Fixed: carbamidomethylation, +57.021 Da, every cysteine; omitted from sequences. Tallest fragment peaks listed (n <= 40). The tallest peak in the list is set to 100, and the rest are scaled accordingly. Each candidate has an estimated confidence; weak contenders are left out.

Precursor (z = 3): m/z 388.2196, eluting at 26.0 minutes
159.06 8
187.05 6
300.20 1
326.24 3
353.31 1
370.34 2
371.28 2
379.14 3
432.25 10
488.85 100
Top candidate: SVIGR[Label:13C(6)15N(4)]PETQR[Label:13C(6)15N(4)]
Assignment confidence: 0.60
Lower-ranked matches: none found
Neutral mass: 1161.637 Da
Labelled peaks: a2 159.06, b2 187.05, b3 300.20, y8^3 326.24, y7^2 432.25, y8^2 488.85

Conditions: The biological source of the sample is Staphylococcus aureus subsp. aureus str. Newman. The digestion used trypsin. Acquired with CID fragmentation. Fragment m/z values are accurate only to about 0.5.